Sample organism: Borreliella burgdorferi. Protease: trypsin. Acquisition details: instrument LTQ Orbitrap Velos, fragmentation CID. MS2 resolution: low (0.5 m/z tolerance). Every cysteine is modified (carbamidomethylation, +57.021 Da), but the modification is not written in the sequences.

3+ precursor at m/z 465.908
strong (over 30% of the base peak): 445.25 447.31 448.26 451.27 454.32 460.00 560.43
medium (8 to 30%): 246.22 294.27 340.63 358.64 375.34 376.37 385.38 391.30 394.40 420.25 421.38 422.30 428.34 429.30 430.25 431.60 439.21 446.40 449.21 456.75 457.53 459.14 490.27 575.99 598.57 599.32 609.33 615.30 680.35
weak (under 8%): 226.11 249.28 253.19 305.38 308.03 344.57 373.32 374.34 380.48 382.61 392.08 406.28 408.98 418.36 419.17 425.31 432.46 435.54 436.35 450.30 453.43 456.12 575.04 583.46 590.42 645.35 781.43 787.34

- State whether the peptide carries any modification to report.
  No modifications to list.

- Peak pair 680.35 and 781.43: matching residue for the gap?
  Gap of 101.08 observed, consistent with residue mass 101.05 for threonine (T).

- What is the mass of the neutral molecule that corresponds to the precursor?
  1394.702 Da, the result of (m/z minus 1.00728) times 3.

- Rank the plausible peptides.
  TEREVTAYALDK
Estimated confidence: high

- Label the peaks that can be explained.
  375.34: y3, 609.33: y5, 680.35: y6, 340.63: y6++, 781.43: y7, 391.30: y7++, 583.46: y10++, 615.30: b5, 358.64: b6++, 787.34: b7, 394.40: b7++, 385.38: b7-H2O++, 460.00: precursor-H2O+++

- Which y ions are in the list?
  y3, y5, y6, y7 and y10.

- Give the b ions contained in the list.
  b5, b6 and b7.

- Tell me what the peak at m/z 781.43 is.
  The signal at m/z 781.43 is annotated y7: the last 7 residues (TAYALDK), charge 1+.